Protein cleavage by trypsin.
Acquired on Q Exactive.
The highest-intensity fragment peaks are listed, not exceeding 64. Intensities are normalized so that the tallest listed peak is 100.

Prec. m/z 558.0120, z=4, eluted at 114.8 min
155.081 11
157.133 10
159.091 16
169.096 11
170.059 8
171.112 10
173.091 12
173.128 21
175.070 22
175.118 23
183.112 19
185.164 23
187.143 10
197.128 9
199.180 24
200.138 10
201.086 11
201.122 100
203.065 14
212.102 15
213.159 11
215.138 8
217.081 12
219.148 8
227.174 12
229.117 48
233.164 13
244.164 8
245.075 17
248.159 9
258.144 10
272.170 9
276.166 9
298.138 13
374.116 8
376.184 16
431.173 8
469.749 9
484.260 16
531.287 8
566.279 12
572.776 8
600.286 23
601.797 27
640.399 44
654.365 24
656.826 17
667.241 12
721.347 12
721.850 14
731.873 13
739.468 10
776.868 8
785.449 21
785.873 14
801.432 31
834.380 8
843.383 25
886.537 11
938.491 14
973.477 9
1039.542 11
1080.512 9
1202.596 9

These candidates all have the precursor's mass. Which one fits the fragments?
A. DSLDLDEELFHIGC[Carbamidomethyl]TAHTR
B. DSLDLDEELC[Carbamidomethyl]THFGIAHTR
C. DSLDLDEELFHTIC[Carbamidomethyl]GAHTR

Result: B, DSLDLDEELC[Carbamidomethyl]THFGIAHTR. b and y ions matched to peaks: 10 for A, 15 for B and 10 for C.

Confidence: 0.99
Fragment assignments:
a(2) 175.070
y(1) 175.118
b(2) 203.065
y(2) 276.166
b(3)-H2O 298.138
internal DEE 374.116
b(4) 431.173
y(8)(2+) 469.749
y(4) 484.260
y(10)(2+) 600.286
y(6) 654.365
y(11)(2+) 656.826
y(12)(2+) 721.347
y(12)(2+) M+1 721.850
y(13)-H2O(2+) 776.868
y(13)(2+) 785.873
y(7) 801.432
y(14)-H2O(2+) 834.380
y(14)(2+) 843.383
y(8) 938.491
y(9) 1039.542